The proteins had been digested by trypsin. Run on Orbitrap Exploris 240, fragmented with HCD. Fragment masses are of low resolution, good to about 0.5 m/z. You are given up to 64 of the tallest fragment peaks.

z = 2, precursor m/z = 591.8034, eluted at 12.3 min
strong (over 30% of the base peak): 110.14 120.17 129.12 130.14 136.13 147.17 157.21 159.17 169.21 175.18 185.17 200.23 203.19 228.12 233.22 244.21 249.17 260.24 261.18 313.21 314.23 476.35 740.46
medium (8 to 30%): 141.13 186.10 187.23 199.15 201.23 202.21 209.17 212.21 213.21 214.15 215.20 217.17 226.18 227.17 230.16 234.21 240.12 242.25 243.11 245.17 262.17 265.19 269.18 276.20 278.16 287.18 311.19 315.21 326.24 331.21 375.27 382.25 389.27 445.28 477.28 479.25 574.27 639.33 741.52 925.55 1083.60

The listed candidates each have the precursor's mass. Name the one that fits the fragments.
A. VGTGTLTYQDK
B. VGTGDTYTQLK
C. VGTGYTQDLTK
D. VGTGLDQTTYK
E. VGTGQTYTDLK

Answer: E

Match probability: 99%
Ions assigned:
mz,ion
129.12,a2 or y1-H2O
136.13,Imm-Y
147.17,y1
157.21,b2
230.16,a3
240.12,b3-H2O
242.25,y2-H2O
260.24,y2
287.18,a4
315.21,b4
375.27,y3
476.35,y4
639.33,y5
740.46,y6
741.52,y6 13C
925.55,y8
1083.60,y10